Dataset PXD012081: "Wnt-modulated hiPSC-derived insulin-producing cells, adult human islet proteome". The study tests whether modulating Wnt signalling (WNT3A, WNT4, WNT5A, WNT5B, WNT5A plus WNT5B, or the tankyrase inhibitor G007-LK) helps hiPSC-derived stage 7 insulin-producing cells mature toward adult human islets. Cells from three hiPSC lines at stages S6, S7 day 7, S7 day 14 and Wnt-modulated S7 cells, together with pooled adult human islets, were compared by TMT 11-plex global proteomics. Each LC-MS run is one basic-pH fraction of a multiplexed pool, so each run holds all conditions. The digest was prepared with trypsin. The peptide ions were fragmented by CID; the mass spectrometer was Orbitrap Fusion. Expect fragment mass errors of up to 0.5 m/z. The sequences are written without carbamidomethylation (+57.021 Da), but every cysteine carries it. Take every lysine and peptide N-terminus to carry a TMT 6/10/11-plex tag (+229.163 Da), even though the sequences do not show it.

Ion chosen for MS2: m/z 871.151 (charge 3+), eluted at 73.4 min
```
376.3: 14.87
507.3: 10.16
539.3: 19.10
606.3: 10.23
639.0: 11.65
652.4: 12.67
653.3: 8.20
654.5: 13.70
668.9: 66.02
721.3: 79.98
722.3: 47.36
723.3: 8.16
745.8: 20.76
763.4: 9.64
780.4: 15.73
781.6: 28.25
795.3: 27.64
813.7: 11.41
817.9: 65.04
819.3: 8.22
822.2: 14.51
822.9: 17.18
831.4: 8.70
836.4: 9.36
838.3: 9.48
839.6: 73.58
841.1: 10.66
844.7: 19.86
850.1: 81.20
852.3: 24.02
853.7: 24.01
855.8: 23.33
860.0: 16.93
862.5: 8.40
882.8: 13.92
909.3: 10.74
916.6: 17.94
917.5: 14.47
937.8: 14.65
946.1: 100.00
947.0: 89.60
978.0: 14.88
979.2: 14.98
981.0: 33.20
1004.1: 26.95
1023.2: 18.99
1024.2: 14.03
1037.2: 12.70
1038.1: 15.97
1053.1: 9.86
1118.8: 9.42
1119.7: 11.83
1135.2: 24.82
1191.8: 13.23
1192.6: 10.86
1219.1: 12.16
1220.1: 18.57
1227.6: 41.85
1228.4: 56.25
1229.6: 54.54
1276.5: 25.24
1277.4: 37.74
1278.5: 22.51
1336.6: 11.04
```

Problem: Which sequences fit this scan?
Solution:
#1 NYVDGAEKPGVNEQLYK: 99%

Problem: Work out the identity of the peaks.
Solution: [(376.3, "y1"), (507.3, "b2"), (539.3, "y2"), (606.3, "b3"), (639.0, "y9^2+"), (652.4, "y3"), (668.9, "b8^2+"), (721.3, "b4"), (722.3, "b4 iso1"), (745.8, "b10^2+"), (763.4, "y4-NH3"), (780.4, "y4"), (795.3, "b11^2+"), (817.9, "y10^2+"), (831.4, "b6-H2O"), (852.3, "b12^2+"), (909.3, "y5"), (916.6, "b13^2+"), (946.1, "y13^2+"), (981.0, "b14^2+"), (1037.2, "b15^2+"), (1053.1, "y15^2+"), (1118.8, "b16^2+")]

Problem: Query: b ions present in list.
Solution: b2, b3, b4, b8, b10, b11, b12, b13, b14, b15 and b16.

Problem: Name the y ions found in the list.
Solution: y1, y2, y3, y4, y5, y9, y10, y13 and y15.

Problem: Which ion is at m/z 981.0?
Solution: m/z 981.0 represents b14^2+, namely the first 14 residues (NYVDGAEKPGVNEQ), charge 2+.